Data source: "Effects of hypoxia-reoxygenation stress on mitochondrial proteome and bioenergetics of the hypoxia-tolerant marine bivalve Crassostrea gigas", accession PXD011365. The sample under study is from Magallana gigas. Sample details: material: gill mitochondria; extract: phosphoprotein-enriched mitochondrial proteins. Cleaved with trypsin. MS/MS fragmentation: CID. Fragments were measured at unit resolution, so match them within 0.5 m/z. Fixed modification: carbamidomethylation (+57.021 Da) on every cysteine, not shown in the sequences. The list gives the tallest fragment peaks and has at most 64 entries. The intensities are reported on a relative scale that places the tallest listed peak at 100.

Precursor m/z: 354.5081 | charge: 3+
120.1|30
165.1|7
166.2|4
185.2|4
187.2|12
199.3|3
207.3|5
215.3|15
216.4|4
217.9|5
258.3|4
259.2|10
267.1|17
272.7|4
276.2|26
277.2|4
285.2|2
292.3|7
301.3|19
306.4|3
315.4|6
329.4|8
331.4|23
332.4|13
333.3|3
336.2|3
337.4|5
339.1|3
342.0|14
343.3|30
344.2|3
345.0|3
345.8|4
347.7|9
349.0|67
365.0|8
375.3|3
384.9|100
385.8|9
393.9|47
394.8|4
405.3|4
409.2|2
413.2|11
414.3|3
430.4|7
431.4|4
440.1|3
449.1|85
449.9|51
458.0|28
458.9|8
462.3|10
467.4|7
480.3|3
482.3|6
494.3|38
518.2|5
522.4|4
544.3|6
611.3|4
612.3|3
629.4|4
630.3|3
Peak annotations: 413.2 y(3), 544.3 y(4), 329.4 y(5)^2, 458.0 y(7)^2, 405.3 b(3), 518.2 b(4), 259.2 b(2)-NH3 or y(2)-NH3, 276.2 y(2) or b(2), 384.9 b(6)-H2O^2 or y(6)-H2O^2, 393.9 y(6)^2 or b(6)^2, 120.1 F immonium, 414.3 y(3) 13C
Match: FQELMHEK
Confidence: 95%
Formula: C47H72N12O14S; Precursor mass error: +1.2 ppm; Share of listed intensity explained: 33%; Precursor neutral mass: 1060.502 Da; Residues whose order the peaks leave open: Q2-E3, H6-K8